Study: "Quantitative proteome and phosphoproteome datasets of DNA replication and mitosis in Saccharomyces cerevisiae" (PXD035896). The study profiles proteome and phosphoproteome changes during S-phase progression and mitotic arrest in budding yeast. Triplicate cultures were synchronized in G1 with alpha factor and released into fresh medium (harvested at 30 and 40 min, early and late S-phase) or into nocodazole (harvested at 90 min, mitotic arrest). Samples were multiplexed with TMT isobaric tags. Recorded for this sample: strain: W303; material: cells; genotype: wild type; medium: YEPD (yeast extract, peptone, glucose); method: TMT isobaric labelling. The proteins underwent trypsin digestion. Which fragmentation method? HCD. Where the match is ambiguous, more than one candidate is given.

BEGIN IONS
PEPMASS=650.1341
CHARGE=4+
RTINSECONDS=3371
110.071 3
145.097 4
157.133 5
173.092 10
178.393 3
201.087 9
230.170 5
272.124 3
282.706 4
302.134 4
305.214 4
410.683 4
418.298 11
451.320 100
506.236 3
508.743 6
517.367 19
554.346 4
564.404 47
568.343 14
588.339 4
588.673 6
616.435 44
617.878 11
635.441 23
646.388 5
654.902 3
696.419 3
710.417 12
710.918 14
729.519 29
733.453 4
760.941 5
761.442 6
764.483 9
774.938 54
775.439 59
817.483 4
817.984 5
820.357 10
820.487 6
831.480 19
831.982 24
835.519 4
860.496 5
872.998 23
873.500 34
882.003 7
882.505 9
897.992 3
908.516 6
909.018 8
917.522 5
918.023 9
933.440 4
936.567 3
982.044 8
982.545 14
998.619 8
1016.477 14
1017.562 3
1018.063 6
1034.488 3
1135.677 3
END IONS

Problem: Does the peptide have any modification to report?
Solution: Yep: a TMTpro tag on the N-terminus and a TMTpro tag on K19.

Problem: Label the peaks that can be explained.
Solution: 451.320 is y1, 564.404 is y2, 282.706 is y2²⁺, 635.441 is y3, 764.483 is y4, 835.519 is y5, 936.567 is y6, 418.298 is b1, 517.367 is b2, 616.435 is b3, 729.519 is b4, 998.619 is b7, 1135.677 is b8, 568.343 is b8²⁺, 617.878 is b9²⁺, 646.388 is b10²⁺, 710.417 is b11²⁺, 774.938 is b12²⁺, 831.480 is b13²⁺, 882.003 is b14²⁺, 917.522 is b15²⁺, 982.044 is b16²⁺, 1017.562 is b17²⁺, 982.545 is y16-H2O²⁺, 872.998 is b14-H2O²⁺, 908.516 is b15-H2O²⁺, 145.097 is int TA-CO, 173.092 is int TA, 201.087 is int AE, 272.124 is int AEA, 302.134 is int TAE, 506.236 is int PGDHV, 110.071 is imm. H, 305.214 is cleaved tag, 710.918 is b11²⁺ M+1, 775.439 is b12²⁺ M+1, 831.982 is b13²⁺ M+1, 873.500 is b14-H2O²⁺ M+1, 882.505 is b14²⁺ M+1, 909.018 is b15-H2O²⁺ M+1, 918.023 is b15²⁺ M+1, 1018.063 is b17²⁺ M+1

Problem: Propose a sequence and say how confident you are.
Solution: [TMTpro]-IVVLPGDHVGQEITAEAIK[TMTpro] (near certain)

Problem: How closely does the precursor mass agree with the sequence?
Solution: The mass error is -0.5 ppm, as the calculated m/z is 650.1344.

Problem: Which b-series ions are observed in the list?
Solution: b1, b2, b3, b4, b7, b8, b9, b10, b11, b12, b13, b14, b15, b16 and b17.

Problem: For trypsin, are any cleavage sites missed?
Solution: No, none.

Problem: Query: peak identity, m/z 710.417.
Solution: Ion: b11²⁺. m/z: 710.417. Corresponds to the first 11 residues (IVVLPGDHVGQ), charge 2+.